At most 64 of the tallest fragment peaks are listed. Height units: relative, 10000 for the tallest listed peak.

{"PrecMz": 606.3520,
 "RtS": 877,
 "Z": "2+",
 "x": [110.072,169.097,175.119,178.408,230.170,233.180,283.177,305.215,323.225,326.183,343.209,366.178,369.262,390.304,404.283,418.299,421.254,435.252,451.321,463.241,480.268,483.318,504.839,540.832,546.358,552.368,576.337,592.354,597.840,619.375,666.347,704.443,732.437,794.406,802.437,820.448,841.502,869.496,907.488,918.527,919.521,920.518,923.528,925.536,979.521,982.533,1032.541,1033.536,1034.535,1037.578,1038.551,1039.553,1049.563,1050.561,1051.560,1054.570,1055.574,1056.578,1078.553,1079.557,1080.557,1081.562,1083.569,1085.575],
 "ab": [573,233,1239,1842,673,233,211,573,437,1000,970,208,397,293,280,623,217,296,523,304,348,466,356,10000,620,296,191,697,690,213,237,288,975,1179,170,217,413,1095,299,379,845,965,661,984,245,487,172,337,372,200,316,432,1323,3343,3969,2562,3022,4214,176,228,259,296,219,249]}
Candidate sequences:
- (tmtpro)-IGAWHPAR (confidence 0.95)
Modifications: a TMTpro tag on the N-terminus; Calculated mass: 1210.6896 Da; Explained intensity: 21%; Peptide ends: one end was not made by the enzyme; Stretches of unproven order: G2-A3, P6-A7
Explained peaks: {"imm(H)": 110.07, "y1": 175.12, "whole tag": 305.22, "y3-NH3": 326.18, "y3": 343.21, "a1": 390.30, "b1": 418.30, "b5++": 435.25, "y4-NH3": 463.24, "y4": 480.27, "b3": 546.36, "prec-NH3++": 597.84, "y5": 666.35, "a4": 704.44, "b4": 732.44, "y7": 794.41, "a5": 841.50, "b5": 869.50, "b7": 1037.58}

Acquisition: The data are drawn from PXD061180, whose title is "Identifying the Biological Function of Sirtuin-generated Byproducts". Organism(s): Homo sapiens. The sample: strain: HCT116; material: cell lysate; extract: soluble fraction after 48-58 °C heat gradient; multiplexed treatments: water control, O-acetyl-ADP-ribose, ADP-ribose, nicotinamide, NAD, AMP (1 mM each). Protease: trypsin. The instrument in this experiment was Orbitrap Fusion Lumos; ions were fragmented by HCD.